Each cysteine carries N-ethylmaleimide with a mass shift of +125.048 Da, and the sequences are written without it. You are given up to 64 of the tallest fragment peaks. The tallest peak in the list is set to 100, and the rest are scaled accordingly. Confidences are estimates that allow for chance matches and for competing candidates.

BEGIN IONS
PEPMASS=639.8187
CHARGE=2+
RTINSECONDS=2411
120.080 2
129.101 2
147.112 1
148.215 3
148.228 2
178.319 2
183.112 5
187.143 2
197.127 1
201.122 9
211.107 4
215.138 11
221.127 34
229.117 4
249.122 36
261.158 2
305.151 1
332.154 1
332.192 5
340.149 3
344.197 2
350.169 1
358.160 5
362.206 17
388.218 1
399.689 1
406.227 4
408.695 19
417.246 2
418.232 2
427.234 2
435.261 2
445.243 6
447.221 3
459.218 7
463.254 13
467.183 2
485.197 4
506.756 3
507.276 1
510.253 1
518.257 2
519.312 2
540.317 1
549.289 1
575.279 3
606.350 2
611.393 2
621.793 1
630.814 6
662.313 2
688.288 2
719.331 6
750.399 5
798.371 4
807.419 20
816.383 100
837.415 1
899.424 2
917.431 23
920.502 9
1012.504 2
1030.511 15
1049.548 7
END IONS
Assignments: 816.383: y10; 249.122: b2; 221.127: a2; 917.431: y11; 408.695: y10++; 362.206: b3; 1030.511: y12; 463.254: b4; 215.138: int. LT; 459.218: y11++; 719.331: y9; 630.814: precursor-H2O++; 445.243: b4-H2O; 332.192: y4; 798.371: y10-H2O; 485.197: int. PGSGAD; 575.279: y7; 506.756: y12-H2O++; 447.221: y5; 662.313: y8; 899.424: y11-H2O; 187.143: int. LT-CO; 261.158: y3; 120.080: Imm-F; 344.197: b3-H2O; 1012.504: y12-H2O; 129.101: y1-H2O; 518.257: y6; 435.261: a4; 147.112: y1; 399.689: y10-H2O++; 197.127: int. LT-H2O
Putative peptide: TFLTPGSGADAGGK
Posterior probability: 99%
Next best: none close
Theoretical neutral mass: 1277.6252 Da; Share of listed intensity explained: 75%; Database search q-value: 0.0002; Order taken from the database: T1-F2

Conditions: Species in the dataset: Yarrowia lipolytica and Rhodotorula toruloides. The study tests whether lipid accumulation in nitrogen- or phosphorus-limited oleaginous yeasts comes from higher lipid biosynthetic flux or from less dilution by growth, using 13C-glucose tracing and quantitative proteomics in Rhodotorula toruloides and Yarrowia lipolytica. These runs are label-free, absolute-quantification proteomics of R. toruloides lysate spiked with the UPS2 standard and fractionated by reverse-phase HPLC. Sample details: strain: IFO0880; material: cells; method: label-free data-dependent acquisition, Orbitrap Fusion Lumos. The protein sample was treated with trypsin for digestion. Fragment ions were generated by HCD.